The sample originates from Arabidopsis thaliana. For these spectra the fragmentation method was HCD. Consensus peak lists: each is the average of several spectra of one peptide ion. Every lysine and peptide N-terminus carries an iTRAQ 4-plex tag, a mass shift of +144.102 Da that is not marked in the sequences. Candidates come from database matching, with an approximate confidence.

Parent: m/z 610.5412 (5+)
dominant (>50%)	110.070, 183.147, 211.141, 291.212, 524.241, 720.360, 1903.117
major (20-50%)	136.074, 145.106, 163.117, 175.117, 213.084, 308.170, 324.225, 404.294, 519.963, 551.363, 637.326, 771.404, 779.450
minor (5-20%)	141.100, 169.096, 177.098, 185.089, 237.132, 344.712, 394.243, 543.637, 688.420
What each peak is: 291.212 [y1] | 404.294 [y2] | 551.363 [y3] | 688.420 [y4] | 344.712 [y4^2+] | 394.243 [y5^2+] | 779.450 [y11^2+] | 519.963 [y11^3+] | 308.170 [b1] | 524.241 [b3] | 637.326 [b4] | 720.360 [b5-H2O] | 141.100 [int AP-CO] | 169.096 [int AP] | 183.147 [int PI-CO] | 185.089 [int PD-CO] | 211.141 [int PI] | 213.084 [int PD] | 237.132 [int VH] | 324.225 [int PIL] | 771.404 [int PATNKD] | 110.070 [H immonium] | 136.074 [Y immonium] | 145.106 [intact tag]
Leading candidate: YSEITFPILAPDPATNKDVHFLK
Estimated confidence: 0.90
PTMs: only the fixed ones; Formula: C135[13C]9H222N31[15N]3O38; Calculated monoisotopic mass: 3047.6697 Da; From protein: Cytochrome f (petA, P56771); Position in protein: 158-180; Organism: Arabidopsis thaliana; Residues whose order the peaks leave open: S2-E3, T5-D12, P13-D18